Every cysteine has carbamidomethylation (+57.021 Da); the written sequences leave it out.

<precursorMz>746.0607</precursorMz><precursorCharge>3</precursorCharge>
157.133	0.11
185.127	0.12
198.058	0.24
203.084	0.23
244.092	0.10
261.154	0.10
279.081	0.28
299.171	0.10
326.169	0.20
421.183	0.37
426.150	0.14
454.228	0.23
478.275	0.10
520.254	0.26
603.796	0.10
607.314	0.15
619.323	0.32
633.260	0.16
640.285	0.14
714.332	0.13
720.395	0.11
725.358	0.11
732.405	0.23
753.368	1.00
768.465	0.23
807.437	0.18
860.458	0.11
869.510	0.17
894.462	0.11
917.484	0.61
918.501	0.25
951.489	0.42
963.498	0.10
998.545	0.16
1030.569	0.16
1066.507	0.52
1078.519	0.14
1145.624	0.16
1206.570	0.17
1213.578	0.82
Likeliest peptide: AVMHSNIPLDQLGQIVVCNK
Chance of being right: 99%
Chemical formula: C96H162N28O29S2
Cleavages seen: 12 of 19
Order taken from the database: A1-N6, P8-L9, N19-K20
Peaks accounted for: 244.092 -> internal DQ, 261.154 -> y(2), 299.171 -> internal QLG, 326.169 -> internal PLD, 421.183 -> y(3), 454.228 -> internal PLDQ, 520.254 -> y(4), 603.796 -> b(11)++, 619.323 -> y(5), 640.285 -> b(6), 732.405 -> y(6), 753.368 -> b(7), 860.458 -> y(7), 917.484 -> y(8), 963.498 -> b(9), 1030.569 -> y(9), 1078.519 -> b(10), 1206.570 -> b(11)

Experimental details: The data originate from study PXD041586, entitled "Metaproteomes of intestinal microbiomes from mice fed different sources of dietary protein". Sample conditions: strain: C57BL/6J; material: feces; treatment: 20% casein protein diet. The protease here was trypsin. Mass spectrometer: Q Exactive HF. Fragmentation method: HCD.